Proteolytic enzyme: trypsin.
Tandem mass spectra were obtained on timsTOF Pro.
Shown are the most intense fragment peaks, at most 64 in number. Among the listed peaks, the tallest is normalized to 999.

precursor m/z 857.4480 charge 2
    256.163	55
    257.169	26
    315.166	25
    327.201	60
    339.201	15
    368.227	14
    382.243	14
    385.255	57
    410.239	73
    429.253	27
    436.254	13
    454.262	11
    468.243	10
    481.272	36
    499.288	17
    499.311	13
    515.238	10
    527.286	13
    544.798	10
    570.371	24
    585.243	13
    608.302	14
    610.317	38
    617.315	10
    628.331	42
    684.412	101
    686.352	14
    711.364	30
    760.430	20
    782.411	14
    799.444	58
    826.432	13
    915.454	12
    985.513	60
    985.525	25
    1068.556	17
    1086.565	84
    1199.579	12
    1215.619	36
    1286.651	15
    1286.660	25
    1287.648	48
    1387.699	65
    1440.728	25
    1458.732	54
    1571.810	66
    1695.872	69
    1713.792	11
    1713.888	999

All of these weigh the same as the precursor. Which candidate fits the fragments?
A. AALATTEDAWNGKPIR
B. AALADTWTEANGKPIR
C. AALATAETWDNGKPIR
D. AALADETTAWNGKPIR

C fits best. Matched fragment ions of the b and y series: 9 for A, 9 for B, 17 for C and 8 for D.

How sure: firm, 99%
Explained peaks:
m/z 385.255: y3
m/z 570.371: y5
m/z 684.412: y6
m/z 799.444: y7
m/z 985.525: y8
m/z 1086.565: y9
m/z 1215.619: y10
m/z 608.302: y10++
m/z 1286.651: y11
m/z 1387.699: y12
m/z 1458.732: y13
m/z 1571.810: y14
m/z 256.163: b3
m/z 327.201: b4
m/z 499.288: b6
m/z 628.331: b7
m/z 915.454: b9
m/z 368.227: y3-NH3
m/z 782.411: y7-NH3
m/z 1068.556: y9-H2O
m/z 1440.728: y13-H2O
m/z 410.239: b5-H2O
m/z 481.272: b6-H2O
m/z 610.317: b7-H2O
m/z 711.364: b8-H2O
m/z 1713.888: precursor